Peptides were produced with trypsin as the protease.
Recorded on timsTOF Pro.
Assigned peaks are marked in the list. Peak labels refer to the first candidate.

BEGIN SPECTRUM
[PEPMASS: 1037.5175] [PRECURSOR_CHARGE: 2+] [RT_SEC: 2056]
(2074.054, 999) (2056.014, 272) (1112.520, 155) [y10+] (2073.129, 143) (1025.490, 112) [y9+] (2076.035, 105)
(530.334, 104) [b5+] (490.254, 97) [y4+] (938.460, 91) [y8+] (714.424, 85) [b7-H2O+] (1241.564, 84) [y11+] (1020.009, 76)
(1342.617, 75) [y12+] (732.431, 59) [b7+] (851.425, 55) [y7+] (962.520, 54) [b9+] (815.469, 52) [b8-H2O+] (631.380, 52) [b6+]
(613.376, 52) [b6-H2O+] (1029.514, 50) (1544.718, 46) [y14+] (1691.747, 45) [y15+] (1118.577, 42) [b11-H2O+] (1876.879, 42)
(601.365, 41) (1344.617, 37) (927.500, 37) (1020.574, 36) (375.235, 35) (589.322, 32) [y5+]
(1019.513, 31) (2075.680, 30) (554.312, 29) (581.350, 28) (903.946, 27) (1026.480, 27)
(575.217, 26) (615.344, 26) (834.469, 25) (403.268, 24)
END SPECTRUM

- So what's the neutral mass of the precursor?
  2073.020 Da; that is (m/z − 1.00728) times 2.

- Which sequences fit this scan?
  * VVAIFTTTESSSDFVDEVK (0.99)